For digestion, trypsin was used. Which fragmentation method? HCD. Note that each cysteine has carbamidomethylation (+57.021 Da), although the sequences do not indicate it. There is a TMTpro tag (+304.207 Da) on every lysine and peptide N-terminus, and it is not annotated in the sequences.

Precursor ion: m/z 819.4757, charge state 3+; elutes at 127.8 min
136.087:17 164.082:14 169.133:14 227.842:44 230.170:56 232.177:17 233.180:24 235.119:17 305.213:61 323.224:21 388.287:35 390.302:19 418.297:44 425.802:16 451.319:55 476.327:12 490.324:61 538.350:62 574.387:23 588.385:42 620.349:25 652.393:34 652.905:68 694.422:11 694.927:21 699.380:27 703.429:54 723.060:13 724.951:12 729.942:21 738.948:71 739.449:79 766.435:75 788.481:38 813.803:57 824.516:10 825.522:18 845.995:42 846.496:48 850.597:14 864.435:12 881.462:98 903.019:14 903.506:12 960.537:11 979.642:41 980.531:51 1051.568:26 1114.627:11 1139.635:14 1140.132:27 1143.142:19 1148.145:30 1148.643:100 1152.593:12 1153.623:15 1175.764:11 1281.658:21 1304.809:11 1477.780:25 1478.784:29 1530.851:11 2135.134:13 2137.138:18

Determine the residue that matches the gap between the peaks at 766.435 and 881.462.
gap=115.027; residue=aspartate (D); residue mass=115.027

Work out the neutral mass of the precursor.
Taking the proton mass 1.00728 off the m/z and then multiplying by 3 gives 2455.405 Da.

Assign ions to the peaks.
451.319 (y_1 +K); 538.350 (y_2 +S); 652.393 (y_3 +N); 766.435 (y_4 +N); 881.462 (y_5 +D); 980.531 (y_6 +V); 1051.568 (y_7 +A); 1281.658 (y_9 +ET); 1477.780 (y_11 +PV); 418.297 (b_1 +L); 850.597 (b_2 +K); 425.802 (b_2++); 979.642 (b_3 +E); 490.324 (b_3++); 1175.764 (b_5 +PV); 588.385 (b_5++); 1304.809 (b_6 +E); 652.905 (b_6++); 703.429 (b_7++ +T); 738.948 (b_8++ +A); 788.481 (b_9++ +V); 845.995 (b_10++ +D); 903.019 (b_11++ +N); 864.435 (y_5-NH3); 694.422 (b_7-H2O++); 729.942 (b_8-H2O++); 390.302 (a_1); 813.803 (prec-NH3+++); 305.213 (whole tag); 739.449 (b_8++ 13C); 846.496 (b_10++ 13C); 1478.784 (y_11 13C)

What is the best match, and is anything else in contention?
LKEPVETAVDNNSK 0.99

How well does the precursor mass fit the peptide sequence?
The error is -2.1 ppm relative to the theoretical m/z of 819.4774.

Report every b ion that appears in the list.
b1, b2, b3, b5, b6, b7, b8, b9, b10 and b11.